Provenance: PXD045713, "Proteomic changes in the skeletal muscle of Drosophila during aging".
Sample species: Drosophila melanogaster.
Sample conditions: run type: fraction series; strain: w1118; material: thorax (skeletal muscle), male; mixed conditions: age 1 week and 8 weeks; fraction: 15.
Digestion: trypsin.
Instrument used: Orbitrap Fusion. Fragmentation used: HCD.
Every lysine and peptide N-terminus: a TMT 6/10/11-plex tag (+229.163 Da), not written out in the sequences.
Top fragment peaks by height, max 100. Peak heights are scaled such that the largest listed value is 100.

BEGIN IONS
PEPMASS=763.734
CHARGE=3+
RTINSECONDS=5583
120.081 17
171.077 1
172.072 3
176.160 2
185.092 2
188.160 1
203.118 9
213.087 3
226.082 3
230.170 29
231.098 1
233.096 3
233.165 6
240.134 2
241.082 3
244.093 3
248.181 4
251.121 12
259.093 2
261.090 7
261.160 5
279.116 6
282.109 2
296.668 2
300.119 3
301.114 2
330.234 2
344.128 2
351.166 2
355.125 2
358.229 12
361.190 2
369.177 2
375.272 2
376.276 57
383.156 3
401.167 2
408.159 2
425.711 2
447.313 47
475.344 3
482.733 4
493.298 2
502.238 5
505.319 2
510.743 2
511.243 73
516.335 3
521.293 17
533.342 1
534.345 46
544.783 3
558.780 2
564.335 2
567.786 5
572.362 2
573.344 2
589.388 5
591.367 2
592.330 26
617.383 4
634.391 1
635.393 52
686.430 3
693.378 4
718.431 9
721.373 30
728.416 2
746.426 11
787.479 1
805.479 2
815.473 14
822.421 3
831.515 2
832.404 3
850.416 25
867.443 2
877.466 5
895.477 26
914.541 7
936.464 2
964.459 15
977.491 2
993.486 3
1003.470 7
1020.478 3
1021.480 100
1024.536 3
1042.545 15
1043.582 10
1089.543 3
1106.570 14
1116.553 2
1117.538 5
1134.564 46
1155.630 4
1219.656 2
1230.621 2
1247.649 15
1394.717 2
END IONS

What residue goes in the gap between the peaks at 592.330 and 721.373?
Between the peaks lies a gap of 129.043, matching glutamate (E), for which the residue mass is 129.043.

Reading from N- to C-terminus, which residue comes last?
K = lysine.

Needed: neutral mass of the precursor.
It is 2288.180 Da, since (m/z − 1.00728) × 3 gives that value.

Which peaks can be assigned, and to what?
120.08: Imm-F, 172.07: NG internal, 213.09: ET-H2O internal, 226.08: EN-H2O internal, 230.17: intact tag, 231.10: ET internal, 233.10: ME-CO internal, 233.17: LF-CO internal, 241.08: EE-H2O internal, 244.09: EN internal, 251.12: FM-CO internal, 259.09: EE internal, 261.09: ME internal, 261.16: LF internal, 279.12: FM internal, 301.11: ENG internal, 330.23: a1, 358.23: b1, 376.28: y1, 408.16: FME internal, 447.31: y2, 493.30: a2, 516.34: y3-H2O, 521.29: b2, 534.35: y3, 564.34: a3, 592.33: b3, 617.38: y4-H2O, 635.39: y4, 693.38: a4, 721.37: b4, 746.43: y5-H2O, 822.42: a5, 832.40: b5-H2O, 850.42: b5, 877.47: y6-H2O, 895.48: y6, 936.46: a6, 964.46: b6, 993.49: a7, 1003.47: b7-H2O, 1021.48: b7, 1024.54: y7-H2O, 1042.55: y7, 1106.57: a8, 1116.55: b8-H2O, 1117.54: b8-NH3, 1134.56: b8, 1155.63: y8, 1219.66: a9, 1230.62: b9-NH3, 1247.65: b9, 1394.72: b10

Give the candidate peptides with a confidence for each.
QYAEENGLLFMETSAK
Chance of being right: 0.99

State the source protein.
Ras-related protein Rab5 (Rab5, Q9V3I2), residues 159 to 174.

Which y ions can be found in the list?
y1, y2, y3, y4, y6, y7 and y8.

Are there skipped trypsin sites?
No, none.

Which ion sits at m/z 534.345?
The identity of the m/z 534.345 peak is y3: the last 3 residues (SAK), charge 1+.